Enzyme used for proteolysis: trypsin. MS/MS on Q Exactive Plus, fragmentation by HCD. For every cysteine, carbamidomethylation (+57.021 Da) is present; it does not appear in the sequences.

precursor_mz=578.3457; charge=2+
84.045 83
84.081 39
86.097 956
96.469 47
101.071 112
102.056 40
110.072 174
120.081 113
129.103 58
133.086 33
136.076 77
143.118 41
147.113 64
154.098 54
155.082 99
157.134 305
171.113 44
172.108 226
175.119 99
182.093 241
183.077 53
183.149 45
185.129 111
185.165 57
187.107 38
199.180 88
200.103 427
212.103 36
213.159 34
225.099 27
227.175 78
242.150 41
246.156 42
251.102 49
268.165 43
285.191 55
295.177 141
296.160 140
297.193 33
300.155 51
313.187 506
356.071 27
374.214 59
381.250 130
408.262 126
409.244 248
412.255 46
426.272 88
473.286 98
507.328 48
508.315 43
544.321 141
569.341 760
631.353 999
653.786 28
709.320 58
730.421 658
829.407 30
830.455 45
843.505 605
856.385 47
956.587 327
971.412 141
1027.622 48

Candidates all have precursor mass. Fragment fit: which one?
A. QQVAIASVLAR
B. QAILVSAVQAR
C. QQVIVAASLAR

B; QAILVSAVQAR. Matches among the b and y ions: 3 for A, 13 for B and 3 for C.

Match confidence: 0.99
Fragment matches: 175.119 (y1) | 246.156 (y2) | 374.214 (y3) | 473.286 (y4) | 544.321 (y5) | 631.353 (y6) | 730.421 (y7) | 843.505 (y8) | 956.587 (y9) | 1027.622 (y10) | 200.103 (b2) | 313.187 (b3) | 426.272 (b4) | 182.093 (b2-H2O) | 183.077 (b2-NH3) | 295.177 (b3-H2O) | 296.160 (b3-NH3) | 408.262 (b4-H2O) | 409.244 (b4-NH3) | 507.328 (b5-H2O) | 508.315 (b5-NH3) | 101.071 (a1) | 172.108 (a2) | 285.191 (a3) | 569.341 (precursor-H2O++) | 143.118 (int AV-CO) | 171.113 (int AV) | 185.165 (int LV-CO) | 187.107 (int VS) | 199.180 (int IL-CO) | 213.159 (int LV) | 227.175 (int IL) | 84.045 (imm(Q-NH3)) | 86.097 (imm(L/I))
Another precursor seems to contribute: AIDFADTSGMK [z=2] - 147.113 (y1) | 185.129 (b2) | 300.155 (b3) | 709.320 (y7) | 856.385 (y8) | 971.412 (y9)